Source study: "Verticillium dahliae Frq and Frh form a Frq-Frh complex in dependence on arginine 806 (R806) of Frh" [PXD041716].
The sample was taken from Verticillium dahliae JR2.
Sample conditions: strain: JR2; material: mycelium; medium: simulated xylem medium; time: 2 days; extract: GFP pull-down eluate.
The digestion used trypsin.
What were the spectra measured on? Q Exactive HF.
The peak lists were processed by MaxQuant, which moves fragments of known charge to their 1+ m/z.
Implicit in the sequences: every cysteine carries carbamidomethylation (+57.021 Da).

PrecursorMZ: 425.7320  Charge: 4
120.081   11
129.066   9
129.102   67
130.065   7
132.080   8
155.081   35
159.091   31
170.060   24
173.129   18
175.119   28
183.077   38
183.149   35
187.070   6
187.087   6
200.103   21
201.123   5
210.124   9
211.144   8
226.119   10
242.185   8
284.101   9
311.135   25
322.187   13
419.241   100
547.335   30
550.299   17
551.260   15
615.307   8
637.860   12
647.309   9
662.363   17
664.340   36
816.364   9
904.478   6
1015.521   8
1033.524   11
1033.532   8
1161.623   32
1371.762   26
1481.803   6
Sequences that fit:
#1 EAQPLKEELDKPFR | 0.99
Modified residues: none
Theoretical neutral mass: 1698.8941 Da
Precursor neutral mass: 1698.899 Da
Cleavage: one end was not made by the enzyme
Peak assignments:
120.08 → Imm-F
175.12 → y1
183.08 → b2-H2O
183.15 → int PL-CO
200.10 → int AQ
210.12 → y3(2+)
211.14 → int PL
226.12 → int QP
242.19 → int LK
311.14 → b3-H2O
322.19 → y2
419.24 → y3
547.34 → y4
637.86 → y10(2+)
662.36 → y5
1015.52 → y8-H2O
1033.53 → y8
1161.62 → y9
1371.76 → y11
1481.80 → y12-H2O